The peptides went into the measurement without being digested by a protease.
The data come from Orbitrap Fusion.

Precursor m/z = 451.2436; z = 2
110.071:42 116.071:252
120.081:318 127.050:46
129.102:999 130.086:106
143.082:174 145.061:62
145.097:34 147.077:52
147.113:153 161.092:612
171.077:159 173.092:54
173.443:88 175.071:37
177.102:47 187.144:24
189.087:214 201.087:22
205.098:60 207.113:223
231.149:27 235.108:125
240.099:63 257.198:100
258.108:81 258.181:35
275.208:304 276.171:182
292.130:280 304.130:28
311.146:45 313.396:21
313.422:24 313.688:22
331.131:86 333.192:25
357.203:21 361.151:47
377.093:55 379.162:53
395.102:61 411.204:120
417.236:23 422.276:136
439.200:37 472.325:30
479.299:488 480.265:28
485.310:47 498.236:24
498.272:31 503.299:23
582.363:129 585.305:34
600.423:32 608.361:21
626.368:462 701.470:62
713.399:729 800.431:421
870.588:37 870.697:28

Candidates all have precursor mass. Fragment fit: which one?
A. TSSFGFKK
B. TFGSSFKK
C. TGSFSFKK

Candidate A: TSSFGFKK. The b and y ion matches total 10 for A, 4 for B and 4 for C.

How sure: confident, 99%
Annotated peaks: 120.081 (Imm-F), 129.102 (y1-H2O), 130.086 (y1-NH3), 147.077 (internal-SS-CO), 147.113 (y1), 161.092 (a2), 171.077 (b2-H2O), 175.071 (internal-SS), 177.102 (internal-FG-CO), 189.087 (b2), 205.098 (internal-FG), 207.113 (internal-SF-CO), 235.108 (internal-SF), 257.198 (y2-H2O), 258.108 (b3-H2O), 258.181 (y2-NH3), 275.208 (y2), 276.171 (internal-FK), 292.130 (internal-SFG), 313.688 (y5++), 333.192 (internal-GFK), 357.203 (y6++), 379.162 (internal-SSFG), 422.276 (y3), 439.200 (internal-SFGF), 479.299 (y4), 480.265 (internal-FGFK), 626.368 (y5), 713.399 (y6), 800.431 (y7)